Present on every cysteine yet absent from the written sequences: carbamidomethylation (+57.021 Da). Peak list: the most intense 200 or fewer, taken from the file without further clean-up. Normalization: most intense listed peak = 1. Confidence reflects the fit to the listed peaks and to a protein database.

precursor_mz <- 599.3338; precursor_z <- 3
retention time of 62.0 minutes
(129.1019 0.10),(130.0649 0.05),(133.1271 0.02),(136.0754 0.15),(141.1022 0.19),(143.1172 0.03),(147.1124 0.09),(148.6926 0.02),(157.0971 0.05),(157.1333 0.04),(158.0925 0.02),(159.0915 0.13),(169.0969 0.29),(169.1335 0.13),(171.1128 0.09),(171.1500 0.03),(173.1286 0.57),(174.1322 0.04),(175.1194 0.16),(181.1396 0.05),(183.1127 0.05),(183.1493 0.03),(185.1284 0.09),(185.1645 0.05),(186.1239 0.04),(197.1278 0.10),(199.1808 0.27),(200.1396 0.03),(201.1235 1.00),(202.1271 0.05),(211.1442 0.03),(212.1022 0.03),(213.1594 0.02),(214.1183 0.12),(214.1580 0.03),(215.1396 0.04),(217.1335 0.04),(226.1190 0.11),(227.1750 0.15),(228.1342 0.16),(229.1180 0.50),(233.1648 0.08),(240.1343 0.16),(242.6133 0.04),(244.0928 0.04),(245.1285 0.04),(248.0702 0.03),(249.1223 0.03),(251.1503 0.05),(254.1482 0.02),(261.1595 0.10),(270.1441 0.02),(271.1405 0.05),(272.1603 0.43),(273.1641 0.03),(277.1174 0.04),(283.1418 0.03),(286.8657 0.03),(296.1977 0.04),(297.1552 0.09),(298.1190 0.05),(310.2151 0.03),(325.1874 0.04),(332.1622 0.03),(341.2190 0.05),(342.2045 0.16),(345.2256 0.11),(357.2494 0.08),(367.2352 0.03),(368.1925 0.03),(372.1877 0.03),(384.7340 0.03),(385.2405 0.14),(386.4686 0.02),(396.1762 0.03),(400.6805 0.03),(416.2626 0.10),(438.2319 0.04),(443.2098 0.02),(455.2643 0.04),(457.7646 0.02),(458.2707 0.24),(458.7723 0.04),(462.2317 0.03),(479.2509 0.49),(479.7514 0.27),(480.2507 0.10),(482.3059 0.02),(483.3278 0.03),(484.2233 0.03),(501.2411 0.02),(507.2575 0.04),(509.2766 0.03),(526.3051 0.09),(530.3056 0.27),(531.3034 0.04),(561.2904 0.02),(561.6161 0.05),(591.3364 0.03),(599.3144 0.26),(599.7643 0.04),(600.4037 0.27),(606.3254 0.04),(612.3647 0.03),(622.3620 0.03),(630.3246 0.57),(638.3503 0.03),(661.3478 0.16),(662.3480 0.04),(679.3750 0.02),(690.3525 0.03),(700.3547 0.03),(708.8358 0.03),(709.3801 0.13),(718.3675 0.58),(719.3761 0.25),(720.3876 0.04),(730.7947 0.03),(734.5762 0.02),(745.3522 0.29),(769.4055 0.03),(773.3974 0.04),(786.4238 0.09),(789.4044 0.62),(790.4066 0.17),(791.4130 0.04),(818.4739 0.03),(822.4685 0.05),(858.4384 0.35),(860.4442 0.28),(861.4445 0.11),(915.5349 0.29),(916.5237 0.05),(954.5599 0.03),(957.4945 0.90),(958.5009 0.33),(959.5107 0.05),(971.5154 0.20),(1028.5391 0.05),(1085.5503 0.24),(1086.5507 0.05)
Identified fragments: 129.1019 int VG-CO, 141.1022 int AP-CO, 143.1172 int AV-CO, 157.0971 int VG, 157.1333 int LA-CO, 158.0925 y1-NH3, 169.0969 int AP, 171.1128 int AV, 173.1286 a2, 174.1322 a2 isotope, 175.1194 y1, 183.1127 b2-H2O, 185.1284 int LA, 186.1239 int NV-CO, 199.1808 int IL-CO, 200.1396 int LN-CO, 201.1235 b2, 202.1271 b2 isotope, 214.1183 int NV, 226.1190 int GAP, 227.1750 int IL, 228.1342 int LN, 240.1343 int APA, 254.1482 b3-H2O, 271.1405 int NVG, 272.1603 b3, 273.1641 b3 isotope, 297.1552 int GAPA, 325.1874 int VGAP, 341.2190 int ILN, 345.2256 y3, 357.2494 a4, 367.2352 b4-H2O, 385.2405 b4, 416.2626 y4, 479.2509 y10²⁺, 479.7514 y10²⁺ isotope, 480.2507 y10²⁺ 2nd isotope, 530.3056 y5, 612.3647 b6, 661.3478 y6, 662.3480 y6 isotope, 718.3675 y7, 719.3761 y7 isotope, 789.4044 y8, 790.4066 y8 isotope, 791.4130 y8 2nd isotope, 822.4685 b9-NH3, 860.4442 y9, 861.4445 y9 isotope, 957.4945 y10, 958.5009 y10 isotope, 959.5107 y10 2nd isotope, 1028.5391 y11, 1085.5503 y12, 1086.5507 y12 isotope
Peptide call: SLAILNVGAPAAGMNAAVR
ID confidence: secure
PTMs: none | Chemical formula: C77H134N24O23S | Share of listed intensity explained: 61% | Protein match: ATP-dependent 6-phosphofructokinase, liver type (PFKL, P17858) | Protein positions: 401-419 | Taxon: Homo sapiens | Order not fixed by the main ion series: S1-L2, L5-N6, A17-V18

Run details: This one is from Homo sapiens. Sample details: strain: HCA2-hTert; material: primary fibroblasts; genotype: ATG5 knockout; treatment: heavy SILAC labeling (13C6 Arg, 13C6 Lys); time: 4 days of labeling; medium: SILAC MEM with 15% dialyzed FBS; setting: confluent quiescent culture; fraction: 8. The method of fragmentation was HCD.